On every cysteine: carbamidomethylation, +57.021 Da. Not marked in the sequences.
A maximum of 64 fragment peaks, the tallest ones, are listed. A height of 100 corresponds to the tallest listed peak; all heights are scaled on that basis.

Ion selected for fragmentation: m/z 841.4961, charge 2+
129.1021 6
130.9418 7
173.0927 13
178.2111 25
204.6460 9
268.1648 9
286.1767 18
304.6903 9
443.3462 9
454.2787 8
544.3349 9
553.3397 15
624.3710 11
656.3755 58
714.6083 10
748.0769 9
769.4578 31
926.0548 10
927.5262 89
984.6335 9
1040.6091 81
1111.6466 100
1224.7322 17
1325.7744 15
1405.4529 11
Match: TALATLALSALPAEIAR (0.99)
Modified residues: none
Bond coverage: 9 of 16
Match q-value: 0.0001
Explained peaks:
1111.65 → y11
927.53 → y9
1040.61 → y10
656.38 → y6
769.46 → y7
286.18 → b3
1224.73 → y12
553.34 → b6-18
1325.77 → y13
173.09 → b2
624.37 → b7-18
268.16 → b3-18

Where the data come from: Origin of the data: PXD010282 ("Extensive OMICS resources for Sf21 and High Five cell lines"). The study's record names Spodoptera frugiperda and Trichoplusia ni. Proteogenomic resource study building genome assemblies and gene predictions for the insect cell lines Sf21 (Spodoptera frugiperda) and High Five (Trichoplusia ni). Deep proteomes of each cell line were acquired to validate predicted genes; there is no experimental treatment. Experimental condition: strain: High Five; material: cells; extract: tryptic peptides, high pH reversed-phase prefractionated; method: MaxQuant Andromeda peak list, HCD FTMS. Peptides were generated by digestion with trypsin. Peaks come from MaxQuant's processed lists, in which most multiply charged fragments are given as 1+.